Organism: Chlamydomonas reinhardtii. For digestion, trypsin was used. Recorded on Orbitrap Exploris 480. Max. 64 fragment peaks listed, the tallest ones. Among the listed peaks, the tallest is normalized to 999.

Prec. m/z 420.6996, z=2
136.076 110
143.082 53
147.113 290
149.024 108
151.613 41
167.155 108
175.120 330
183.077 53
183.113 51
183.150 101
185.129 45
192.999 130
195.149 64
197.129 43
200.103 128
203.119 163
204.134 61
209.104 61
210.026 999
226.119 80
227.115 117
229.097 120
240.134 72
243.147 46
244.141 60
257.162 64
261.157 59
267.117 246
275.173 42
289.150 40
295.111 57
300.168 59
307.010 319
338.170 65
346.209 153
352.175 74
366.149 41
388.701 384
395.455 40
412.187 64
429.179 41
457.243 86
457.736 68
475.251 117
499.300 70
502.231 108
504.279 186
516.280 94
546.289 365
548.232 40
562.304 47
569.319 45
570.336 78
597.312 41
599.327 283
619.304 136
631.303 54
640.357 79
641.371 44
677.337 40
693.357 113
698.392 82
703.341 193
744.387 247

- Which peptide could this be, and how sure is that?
  M[Oxidation]FAEAQK
Conf.: very high, 99%

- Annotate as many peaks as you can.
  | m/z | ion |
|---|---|
| 147.11 | y1 |
| 257.16 | y2-H2O |
| 267.12 | a2 |
| 275.17 | y2 |
| 295.11 | b2 |
| 346.21 | y3 |
| 366.15 | b3 |
| 388.70 | precursor-CH4SO^2+ |
| 412.19 | precursor-NH3^2+ |
| 457.24 | y4-H2O |
| 475.25 | y4 |
| 502.23 | b5-CH4SO |
| 546.29 | y5 |
| 693.36 | y6 |

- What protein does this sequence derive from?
  Uncharacterized protein (CHLRE_02g144850v5, A0A2K3E3V5), residues 75 to 81.

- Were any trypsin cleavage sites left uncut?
  None were missed.

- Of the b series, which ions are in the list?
  b2 and b3.

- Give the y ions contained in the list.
  y1, y2, y3, y4, y5 and y6.